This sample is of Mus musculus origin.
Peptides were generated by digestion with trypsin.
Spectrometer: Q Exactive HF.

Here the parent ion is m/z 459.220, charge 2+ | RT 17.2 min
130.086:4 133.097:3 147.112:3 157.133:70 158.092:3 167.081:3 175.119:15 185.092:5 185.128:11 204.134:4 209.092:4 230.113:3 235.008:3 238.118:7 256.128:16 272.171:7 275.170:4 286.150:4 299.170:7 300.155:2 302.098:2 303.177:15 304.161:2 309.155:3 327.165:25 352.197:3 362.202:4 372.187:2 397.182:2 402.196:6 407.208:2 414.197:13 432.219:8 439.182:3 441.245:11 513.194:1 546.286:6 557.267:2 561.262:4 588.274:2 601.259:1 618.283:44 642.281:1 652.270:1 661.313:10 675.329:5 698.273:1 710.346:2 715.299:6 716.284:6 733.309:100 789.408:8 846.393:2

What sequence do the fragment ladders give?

With a charge of 2+, the precursor at m/z 459.220 amounts to 916.425 Da as a neutral molecule.

From a start of water plus a proton (19.018), the y ions read from the C-terminal end:
y1 175.119: +156.101 = R
y2 303.177: +128.058 = Q
y3 432.219: +129.042 = E
y4 561.262: +129.043 = E
y5 618.283: +57.021 = G
y6 733.309: +115.026 = D
y7 846.393: +113.084 = L/I
Taking the last y ion from MH+ leaves 71.04 = A

b ladder from the N-terminus, baseline proton = 1.007:
b2 185.128: +184.121 = a gap that could be A + L/I
b3 300.155: +115.027 = D

It matches AIDGEEQR, which is 916.425 Da by calculation. The masses do not tell L from I, so that choice is not read from the ladders.

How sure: very high
Matched peaks: y6 at 733.309, a2 at 157.133, y5 at 618.283, y1 at 175.119, y2 at 303.177, b2 at 185.128, y3 at 432.219, y6-NH3 at 716.284, y6-H2O at 715.299, y2-NH3 at 286.150, y4 at 561.262, y1-NH3 at 158.092, y7 at 846.393, DGE internal at 302.098, b3 at 300.155, y5-NH3 at 601.259